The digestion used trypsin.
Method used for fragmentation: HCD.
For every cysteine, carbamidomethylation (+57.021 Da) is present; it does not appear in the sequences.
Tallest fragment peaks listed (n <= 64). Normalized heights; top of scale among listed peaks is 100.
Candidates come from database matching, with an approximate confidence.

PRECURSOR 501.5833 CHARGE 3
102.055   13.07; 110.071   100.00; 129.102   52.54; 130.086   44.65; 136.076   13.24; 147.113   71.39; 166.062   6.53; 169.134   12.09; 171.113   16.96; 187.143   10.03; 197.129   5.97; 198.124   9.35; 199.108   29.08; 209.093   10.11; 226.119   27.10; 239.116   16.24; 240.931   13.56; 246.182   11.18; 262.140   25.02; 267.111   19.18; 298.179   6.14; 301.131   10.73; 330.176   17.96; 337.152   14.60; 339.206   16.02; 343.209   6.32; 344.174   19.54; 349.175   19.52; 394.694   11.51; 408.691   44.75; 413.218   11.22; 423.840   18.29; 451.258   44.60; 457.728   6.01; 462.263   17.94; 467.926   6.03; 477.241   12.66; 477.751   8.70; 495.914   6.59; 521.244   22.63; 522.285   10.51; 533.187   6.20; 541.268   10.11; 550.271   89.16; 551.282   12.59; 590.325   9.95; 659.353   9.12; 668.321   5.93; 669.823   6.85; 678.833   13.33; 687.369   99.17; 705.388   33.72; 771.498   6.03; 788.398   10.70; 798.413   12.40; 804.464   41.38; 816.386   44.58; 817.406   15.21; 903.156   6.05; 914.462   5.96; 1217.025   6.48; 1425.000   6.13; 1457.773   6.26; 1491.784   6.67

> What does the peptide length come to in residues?
12 residues.

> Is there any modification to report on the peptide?
Yes, the peptide is modified: acetylation on the N-terminus.

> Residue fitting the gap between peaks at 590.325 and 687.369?
Delta = 97.044; match: proline (P) (residue mass 97.053).

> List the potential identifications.
[+42.0106]-DRVHHEPQLSDK
Chance of being right: 0.99
Not ruled out: none

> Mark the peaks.
147.11 y1, 262.14 y2, 349.18 y3, 462.26 y4, 590.33 y5, 687.37 y6, 477.24 y8++, 413.22 b3, 550.27 b4, 344.17 b5++, 816.39 b6, 408.69 b6++, 521.24 b8++, 678.83 b11++, 129.10 y1-H2O, 130.09 y1-NH3, 798.41 y7-H2O, 669.82 b11-H2O++, 522.29 a4, 495.91 precursor-NH3+++, 198.12 int. PQ-CO, 226.12 int. PQ, 239.12 int. HE-CO, 267.11 int. HE, 339.21 int. PQL, 541.27 int. PQLSD, 102.06 Imm-E, 110.07 Imm-H